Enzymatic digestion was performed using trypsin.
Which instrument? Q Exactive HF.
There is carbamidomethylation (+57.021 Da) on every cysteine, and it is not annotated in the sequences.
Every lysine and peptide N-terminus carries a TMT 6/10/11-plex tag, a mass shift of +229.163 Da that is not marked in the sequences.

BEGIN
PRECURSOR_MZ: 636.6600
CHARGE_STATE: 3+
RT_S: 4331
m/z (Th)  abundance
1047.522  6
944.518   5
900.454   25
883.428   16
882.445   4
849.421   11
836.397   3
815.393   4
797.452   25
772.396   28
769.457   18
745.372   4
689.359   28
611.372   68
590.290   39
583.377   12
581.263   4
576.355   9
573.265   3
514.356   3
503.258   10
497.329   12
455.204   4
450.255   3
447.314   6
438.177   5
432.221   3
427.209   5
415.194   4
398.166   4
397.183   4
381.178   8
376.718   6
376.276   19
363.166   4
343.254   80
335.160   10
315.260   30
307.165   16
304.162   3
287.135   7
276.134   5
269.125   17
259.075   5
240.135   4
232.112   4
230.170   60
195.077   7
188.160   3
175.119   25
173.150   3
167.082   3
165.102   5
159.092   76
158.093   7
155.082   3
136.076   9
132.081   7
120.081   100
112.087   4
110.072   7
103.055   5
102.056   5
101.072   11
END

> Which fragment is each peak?
101.072 Imm-Q | 102.056 Imm-E | 112.087 Imm-R-NH3 | 120.081 Imm-F | 155.082 internal PG | 158.093 y1-NH3 | 159.092 Imm-W | 175.119 y1 | 230.170 cleaved tag | 269.125 internal PGN | 276.134 internal FQ | 287.135 y2-NH3 | 304.162 y2 | 315.260 a1 | 343.254 b1 | 415.194 y3-NH3 | 432.221 y3 | 455.204 internal PGNW | 497.329 b3 | 503.258 y4 | 573.265 y5-NH3 | 583.377 a4 | 590.290 y5 | 611.372 b4 | 689.359 y6 | 769.457 a5 | 772.396 y7-CH4SO | 797.452 b5 | 836.397 y7 | 900.454 y8-CH4SO | 944.518 b6 | 1047.522 y9-CH4SO

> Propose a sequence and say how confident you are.
IPGNWFQM(ox)VSAQER
Assignment confidence: very high, 99%

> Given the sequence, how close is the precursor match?
The deviation from the calculated m/z of 636.6594 is +1.0 ppm.

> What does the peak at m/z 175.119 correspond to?
You are looking at y1 at m/z 175.119, which corresponds to the last residue (R), charge 1+.

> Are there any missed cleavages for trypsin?
Missed cleavages: none.

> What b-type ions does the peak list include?
b1, b3, b4, b5 and b6.